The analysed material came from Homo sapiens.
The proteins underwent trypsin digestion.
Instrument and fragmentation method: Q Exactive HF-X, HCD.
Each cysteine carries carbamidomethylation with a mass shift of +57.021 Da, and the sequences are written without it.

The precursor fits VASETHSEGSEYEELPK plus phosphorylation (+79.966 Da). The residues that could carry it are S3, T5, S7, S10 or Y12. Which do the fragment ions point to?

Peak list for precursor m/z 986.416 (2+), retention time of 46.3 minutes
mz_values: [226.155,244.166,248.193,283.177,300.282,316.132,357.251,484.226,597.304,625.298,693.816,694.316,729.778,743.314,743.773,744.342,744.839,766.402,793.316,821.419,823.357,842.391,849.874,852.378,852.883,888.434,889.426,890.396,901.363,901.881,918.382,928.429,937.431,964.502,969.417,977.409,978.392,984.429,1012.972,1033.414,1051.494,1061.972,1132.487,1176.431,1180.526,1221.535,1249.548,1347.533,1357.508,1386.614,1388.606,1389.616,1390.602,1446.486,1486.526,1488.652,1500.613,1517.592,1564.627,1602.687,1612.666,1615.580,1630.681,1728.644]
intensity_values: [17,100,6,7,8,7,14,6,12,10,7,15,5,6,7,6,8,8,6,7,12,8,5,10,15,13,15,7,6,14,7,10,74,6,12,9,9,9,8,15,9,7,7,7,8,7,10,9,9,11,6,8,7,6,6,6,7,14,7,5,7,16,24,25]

The site that agrees with b6 at 625.298 and y11 at 1347.533 is S7 and not T5. The assignment to S7 agrees with y9 at 1051.494 and y10 at 1180.526, while the assignment to S10 does not. The site that agrees with b6 at 625.298, y13++ at 793.316 and y11 at 1347.533 is S7 and not S3. S7 is the site: VASETHS(ph)EGSEYEELPK.

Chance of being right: 98%
Fragment ions:
226.16 y2-H2O
244.17 y2
357.25 y3
597.30 a6
625.30 b6
693.82 y12-H3PO4++
694.32 b7-H3PO4
743.77 b13++
744.34 y13-H3PO4++
744.84 y13-H3PO4++ 13C
793.32 y13++
823.36 b8-H3PO4
852.38 y15-H3PO4++
852.88 y15-H3PO4++ 13C
889.43 y7-H2O
901.36 y15++
937.43 precursor-H3PO4++
977.41 precursor-H2O++
1051.49 y9
1176.43 b11-H2O
1180.53 y10
1249.55 y11-H3PO4
1347.53 y11
1357.51 b12
1386.61 y12-H3PO4
1486.53 b13
1517.59 b14-H3PO4
1615.58 b14
1630.68 b15-H3PO4
1728.64 b15